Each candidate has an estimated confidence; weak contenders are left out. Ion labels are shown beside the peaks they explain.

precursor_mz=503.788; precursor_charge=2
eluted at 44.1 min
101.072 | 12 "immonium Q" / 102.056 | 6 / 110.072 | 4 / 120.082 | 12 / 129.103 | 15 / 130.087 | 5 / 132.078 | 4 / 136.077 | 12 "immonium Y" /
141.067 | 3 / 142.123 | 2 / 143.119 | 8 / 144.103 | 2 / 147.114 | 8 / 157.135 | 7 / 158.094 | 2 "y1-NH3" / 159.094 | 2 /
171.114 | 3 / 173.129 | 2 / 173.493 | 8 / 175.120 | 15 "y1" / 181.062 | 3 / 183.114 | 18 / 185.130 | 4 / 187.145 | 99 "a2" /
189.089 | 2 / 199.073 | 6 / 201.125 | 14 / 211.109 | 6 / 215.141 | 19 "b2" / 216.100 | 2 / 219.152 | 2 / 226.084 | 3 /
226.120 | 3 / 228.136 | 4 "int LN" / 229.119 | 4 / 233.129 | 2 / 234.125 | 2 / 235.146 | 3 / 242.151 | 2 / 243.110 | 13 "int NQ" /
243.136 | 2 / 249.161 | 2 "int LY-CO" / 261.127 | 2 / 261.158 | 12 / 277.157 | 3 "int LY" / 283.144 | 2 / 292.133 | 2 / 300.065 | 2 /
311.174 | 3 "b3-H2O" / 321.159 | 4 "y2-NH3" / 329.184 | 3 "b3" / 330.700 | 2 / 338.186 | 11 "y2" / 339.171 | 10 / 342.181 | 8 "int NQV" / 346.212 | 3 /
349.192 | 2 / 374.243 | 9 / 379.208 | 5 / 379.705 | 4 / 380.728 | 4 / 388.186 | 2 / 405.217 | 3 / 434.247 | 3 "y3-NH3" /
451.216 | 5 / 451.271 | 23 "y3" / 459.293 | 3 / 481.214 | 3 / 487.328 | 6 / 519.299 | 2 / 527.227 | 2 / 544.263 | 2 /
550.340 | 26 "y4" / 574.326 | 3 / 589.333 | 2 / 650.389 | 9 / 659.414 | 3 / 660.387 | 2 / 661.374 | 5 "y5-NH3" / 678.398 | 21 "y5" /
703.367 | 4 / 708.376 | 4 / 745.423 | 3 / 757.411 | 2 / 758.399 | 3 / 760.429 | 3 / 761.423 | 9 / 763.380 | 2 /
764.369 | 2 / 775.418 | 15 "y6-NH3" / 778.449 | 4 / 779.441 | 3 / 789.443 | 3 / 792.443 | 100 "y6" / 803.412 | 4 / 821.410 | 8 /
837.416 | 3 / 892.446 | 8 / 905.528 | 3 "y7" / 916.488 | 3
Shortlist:
1) TLNQVLYR, probability 0.99
Bond coverage: 7 of 7
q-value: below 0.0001
Protein match: Z-DNA-binding protein 1 (Zbp1, Q9QY24)
Organism: Mus musculus
Neutral mass: 1005.561 Da
Residues whose order the peaks leave open: none

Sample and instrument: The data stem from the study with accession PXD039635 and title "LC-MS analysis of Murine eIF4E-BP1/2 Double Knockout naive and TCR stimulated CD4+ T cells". Species of origin: Mus musculus. Conditions of this sample: material: CD4+ T cells. Protease: trypsin. Spectrometer: Orbitrap Fusion.